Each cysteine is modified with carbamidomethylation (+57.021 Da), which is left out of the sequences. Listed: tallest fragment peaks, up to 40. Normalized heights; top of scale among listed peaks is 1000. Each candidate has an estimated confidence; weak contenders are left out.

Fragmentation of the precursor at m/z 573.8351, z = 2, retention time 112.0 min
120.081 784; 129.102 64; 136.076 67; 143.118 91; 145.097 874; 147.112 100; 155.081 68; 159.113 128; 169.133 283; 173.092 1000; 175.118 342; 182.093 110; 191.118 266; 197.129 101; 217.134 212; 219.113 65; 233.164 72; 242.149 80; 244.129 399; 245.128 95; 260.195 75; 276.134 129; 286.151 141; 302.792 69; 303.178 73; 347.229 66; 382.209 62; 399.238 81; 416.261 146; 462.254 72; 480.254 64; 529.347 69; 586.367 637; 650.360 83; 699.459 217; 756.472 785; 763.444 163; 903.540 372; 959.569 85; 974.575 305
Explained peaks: y1 +R = 175.118; y2 +Q = 303.178; y3 +L = 416.261; y4 +L = 529.347; y5 +G = 586.367; y7 +GL = 756.472; y8 +F = 903.540; y9 +A = 974.575; b2 +TA = 173.092; b3 +A = 244.129; y2-NH3 = 286.151; y3-NH3 = 399.238; b2-H2O = 155.081; a2 = 145.097; internal AF-CO = 191.118; internal AF = 219.113; internal LQ = 242.149; internal AFG = 276.134; immonium F = 120.081
Proposed sequence: TAAFGLGLLQR
P(correct): 0.99
Molecular formula: C52H87N15O14
Intensity explained: 74%
From protein: ATP-dependent RNA helicase DbpA (dbpA, B4EU48)
Probable co-eluting peptide: SVPVLGLGTFR, 2+, precursor 573.34. Ions: y4 = 480.254; y6 = 650.360; y7 = 763.444; y9 = 959.569

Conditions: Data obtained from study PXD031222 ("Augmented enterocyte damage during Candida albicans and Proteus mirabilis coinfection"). Organisms in this study: Candida albicans and Proteus mirabilis HI4320. Experimental condition: strain: HI4320; medium: KBM cell culture medium; treatment: none (unconditioned medium); time: 5 h. Digestion: trypsin. Mass spectrometer used: Q Exactive HF.